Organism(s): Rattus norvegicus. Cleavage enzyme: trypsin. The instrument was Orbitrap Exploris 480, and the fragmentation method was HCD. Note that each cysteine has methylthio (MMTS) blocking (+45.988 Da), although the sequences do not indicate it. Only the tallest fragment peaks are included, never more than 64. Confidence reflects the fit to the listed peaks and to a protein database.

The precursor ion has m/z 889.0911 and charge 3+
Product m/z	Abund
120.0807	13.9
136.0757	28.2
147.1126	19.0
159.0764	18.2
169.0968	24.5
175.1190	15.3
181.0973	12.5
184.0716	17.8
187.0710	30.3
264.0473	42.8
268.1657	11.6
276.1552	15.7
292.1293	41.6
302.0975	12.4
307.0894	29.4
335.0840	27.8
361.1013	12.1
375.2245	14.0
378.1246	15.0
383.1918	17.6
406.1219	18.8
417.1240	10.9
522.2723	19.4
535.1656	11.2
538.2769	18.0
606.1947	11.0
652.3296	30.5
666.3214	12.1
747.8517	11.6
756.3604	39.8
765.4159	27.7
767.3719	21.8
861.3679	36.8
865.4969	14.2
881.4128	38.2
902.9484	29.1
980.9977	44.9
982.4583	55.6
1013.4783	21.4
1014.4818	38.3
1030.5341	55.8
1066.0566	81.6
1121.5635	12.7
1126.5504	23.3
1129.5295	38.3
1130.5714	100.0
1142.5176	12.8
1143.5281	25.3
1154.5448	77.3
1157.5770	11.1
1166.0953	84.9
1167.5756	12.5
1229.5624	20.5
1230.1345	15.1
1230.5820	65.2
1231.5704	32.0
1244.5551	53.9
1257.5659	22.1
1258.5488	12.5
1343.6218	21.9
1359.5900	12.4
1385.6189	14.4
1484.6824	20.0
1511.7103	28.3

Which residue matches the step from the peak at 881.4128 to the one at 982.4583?
gap=101.0455; residue=threonine (T); residue mass=101.0477

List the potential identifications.
GCGAAEAVRPPVPAVDFTNTQEAYR
Confidence in the match: near certain, 99%

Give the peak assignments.
1130.5714  y20++
1166.0953  y21++
1066.0566  y19++
1154.5448  b12
1030.5341  y18++
982.4583  y8
1244.5551  y10
980.9977  y17++
264.0473  b3
756.3604  y13++
1129.5295  y9
881.4128  y7
861.3679  b9
307.0894  a4
902.9484  y16++
1511.7103  y13
136.0757  imm(Y)
335.0840  b4
169.0968  internal-PA
1126.5504  a12
1343.6218  y11
767.3719  y6
406.1219  b5
383.1918  internal-PAVD
175.1190  y1
378.1246  a5
120.0807  imm(F)
1121.5635  y20-H2O++
666.3214  y5
747.8517  y13-NH3++
268.1657  internal-VPA
535.1656  b6
1157.5770  y21-NH3++

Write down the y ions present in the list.
y1, y5, y6, y7, y8, y9, y10, y11, y13, y16, y17, y18, y19, y20 and y21.

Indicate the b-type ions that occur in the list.
b3, b4, b5, b6, b9 and b12.

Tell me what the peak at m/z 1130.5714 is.
You are looking at y20++ at m/z 1130.5714, which corresponds to the last 20 residues (EAVRPPVPAVDFTNTQEAYR), charge 2+.

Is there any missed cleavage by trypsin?
No.